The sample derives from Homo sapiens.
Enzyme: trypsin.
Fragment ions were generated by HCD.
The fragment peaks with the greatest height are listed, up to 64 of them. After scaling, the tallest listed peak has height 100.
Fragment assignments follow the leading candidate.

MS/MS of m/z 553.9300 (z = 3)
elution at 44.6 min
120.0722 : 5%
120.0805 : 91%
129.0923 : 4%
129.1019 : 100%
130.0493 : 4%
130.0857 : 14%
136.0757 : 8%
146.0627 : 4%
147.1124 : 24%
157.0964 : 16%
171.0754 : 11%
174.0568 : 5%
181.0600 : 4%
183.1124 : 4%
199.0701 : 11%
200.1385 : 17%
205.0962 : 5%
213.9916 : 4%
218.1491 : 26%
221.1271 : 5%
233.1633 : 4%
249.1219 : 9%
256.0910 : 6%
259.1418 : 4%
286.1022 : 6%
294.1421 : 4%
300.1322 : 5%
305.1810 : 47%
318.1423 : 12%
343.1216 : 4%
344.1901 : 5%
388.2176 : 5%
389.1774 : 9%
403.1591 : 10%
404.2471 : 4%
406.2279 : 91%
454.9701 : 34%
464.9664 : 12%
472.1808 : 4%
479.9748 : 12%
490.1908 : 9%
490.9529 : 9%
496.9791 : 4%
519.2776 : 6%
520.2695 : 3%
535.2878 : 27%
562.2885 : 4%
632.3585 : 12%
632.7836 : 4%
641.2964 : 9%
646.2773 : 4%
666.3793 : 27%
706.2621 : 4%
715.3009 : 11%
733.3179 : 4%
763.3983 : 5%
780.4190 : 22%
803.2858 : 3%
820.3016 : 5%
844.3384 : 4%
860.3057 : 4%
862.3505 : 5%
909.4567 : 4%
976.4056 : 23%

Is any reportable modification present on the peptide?
The answer is no.

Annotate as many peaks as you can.
129.1019 [a2+]; 120.0805 [imm F]; 406.2279 [y4+]; 305.1810 [y3+]; 535.2878 [y5-H2O+]; 666.3793 [y6+]; 218.1491 [y2+]; 147.1124 [y1+]; 976.4056 [b10-H2O+]; 780.4190 [y7+]; 200.1385 [y2-H2O+]; 157.0964 [b2+]; 130.0857 [y1-NH3+]; 641.2964 [y12-H2O++]; 249.1219 [internal-FT]; 205.0962 [internal-FG]; 862.3505 [b9-H2O+]; 763.3983 [y7-NH3+]; 388.2176 [y4-H2O+]; 221.1271 [internal-FT-CO]; 646.2773 [b7-H2O+]; 909.4567 [y8+]; 733.3179 [b8-H2O+]

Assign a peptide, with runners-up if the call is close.
- GVFGTDSSENIFTSAK (confidence 99%)

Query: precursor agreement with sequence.
The calculated value is m/z 553.9335, and the resulting error is -6.4 ppm.